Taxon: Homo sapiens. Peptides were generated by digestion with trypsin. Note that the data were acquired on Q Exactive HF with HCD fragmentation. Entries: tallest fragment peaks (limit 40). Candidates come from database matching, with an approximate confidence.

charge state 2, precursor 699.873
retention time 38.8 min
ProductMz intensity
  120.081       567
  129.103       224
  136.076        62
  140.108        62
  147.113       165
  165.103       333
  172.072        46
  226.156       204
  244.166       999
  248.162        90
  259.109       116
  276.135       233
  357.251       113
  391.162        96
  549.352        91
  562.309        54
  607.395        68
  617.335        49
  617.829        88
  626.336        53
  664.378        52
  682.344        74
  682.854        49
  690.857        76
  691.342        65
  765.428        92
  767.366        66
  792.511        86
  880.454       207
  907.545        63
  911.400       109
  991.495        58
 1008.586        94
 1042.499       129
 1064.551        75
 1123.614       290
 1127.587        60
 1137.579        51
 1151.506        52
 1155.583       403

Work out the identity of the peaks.
147.113 y1
244.166 y2
357.251 y3
607.395 y5
792.511 y7
907.545 y8
1008.586 y9
1123.614 y10
562.309 y10^2+
626.336 y11^2+
276.135 b2
391.162 b3
1042.499 b9
1155.583 b10
129.103 y1-H2O
226.156 y2-H2O
617.335 y11-H2O^2+
617.829 y11-NH3^2+
259.109 b2-NH3
911.400 b8-H2O
1137.579 b10-H2O
1127.587 a10
120.081 imm(F)

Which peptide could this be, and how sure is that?
  FQDTDGKHLLPK: 99%